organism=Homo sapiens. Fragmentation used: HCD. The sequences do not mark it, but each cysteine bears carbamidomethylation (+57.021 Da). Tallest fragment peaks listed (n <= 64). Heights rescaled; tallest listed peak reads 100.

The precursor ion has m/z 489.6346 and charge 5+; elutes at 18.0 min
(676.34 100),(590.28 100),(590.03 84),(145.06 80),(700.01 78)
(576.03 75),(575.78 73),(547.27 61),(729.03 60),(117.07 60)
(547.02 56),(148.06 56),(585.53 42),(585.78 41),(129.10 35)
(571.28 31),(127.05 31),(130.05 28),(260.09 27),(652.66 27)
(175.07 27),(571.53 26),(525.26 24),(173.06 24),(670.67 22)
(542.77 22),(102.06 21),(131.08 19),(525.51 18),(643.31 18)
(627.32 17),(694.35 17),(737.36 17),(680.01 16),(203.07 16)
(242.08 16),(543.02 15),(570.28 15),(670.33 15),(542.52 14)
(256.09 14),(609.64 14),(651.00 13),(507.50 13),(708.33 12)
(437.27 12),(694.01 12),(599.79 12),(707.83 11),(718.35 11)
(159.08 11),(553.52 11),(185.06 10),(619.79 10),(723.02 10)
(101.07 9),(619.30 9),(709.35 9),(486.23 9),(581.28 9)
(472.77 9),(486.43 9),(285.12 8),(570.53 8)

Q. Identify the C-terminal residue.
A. The residue is glutamate (E).

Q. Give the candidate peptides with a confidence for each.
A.
1) SGDSAAERKQESGISHRKEGGEE (0.99)

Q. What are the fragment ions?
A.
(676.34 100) [y18+++],(590.28 100) [n/a],(590.03 84) [n/a],(145.06 80) [b2+],(700.01 78) [y19+++]
(576.03 75) [n/a],(575.78 73) [n/a],(547.27 61) [n/a],(729.03 60) [y20+++],(117.07 60) [a2+]
(547.02 56) [n/a],(148.06 56) [y1+],(585.53 42) [n/a],(585.78 41) [n/a],(129.10 35) [n/a]
(571.28 31) [n/a],(127.05 31) [b2-H2O+],(130.05 28) [y1-H2O+],(260.09 27) [b3+],(652.66 27) [y17+++]
(175.07 27) [n/a],(571.53 26) [n/a],(525.26 24) [n/a],(173.06 24) [n/a],(670.67 22) [n/a]
(542.77 22) [n/a],(102.06 21) [immonium E],(131.08 19) [n/a],(525.51 18) [n/a],(643.31 18) [y12++]
(627.32 17) [n/a],(694.35 17) [n/a],(737.36 17) [n/a],(680.01 16) [n/a],(203.07 16) [n/a]
(242.08 16) [b3-H2O+],(543.02 15) [n/a],(570.28 15) [n/a],(670.33 15) [n/a],(542.52 14) [n/a]
(256.09 14) [n/a],(609.64 14) [y16+++],(651.00 13) [n/a],(507.50 13) [n/a],(708.33 12) [y13++ iso1]
(437.27 12) [n/a],(694.01 12) [n/a],(599.79 12) [y11++],(707.83 11) [y13++],(718.35 11) [n/a]
(159.08 11) [n/a],(553.52 11) [n/a],(185.06 10) [n/a],(619.79 10) [n/a],(723.02 10) [n/a]
(101.07 9) [immonium Q],(619.30 9) [n/a],(709.35 9) [n/a],(486.23 9) [precursor-NH3^5],(581.28 9) [n/a]
(472.77 9) [n/a],(486.43 9) [precursor-NH3^5 iso1],(285.12 8) [n/a],(570.53 8) [n/a]

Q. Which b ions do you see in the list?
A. b2 and b3.

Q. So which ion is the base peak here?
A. The peak at m/z 676.34 is the ion y18+++, which here means the last 18 residues (AERKQESGISHRKEGGEE), charge 3+.

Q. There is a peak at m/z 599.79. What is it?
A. m/z: 599.79 | Ion: y11++ | Description: the last 11 residues (GISHRKEGGEE), charge 2+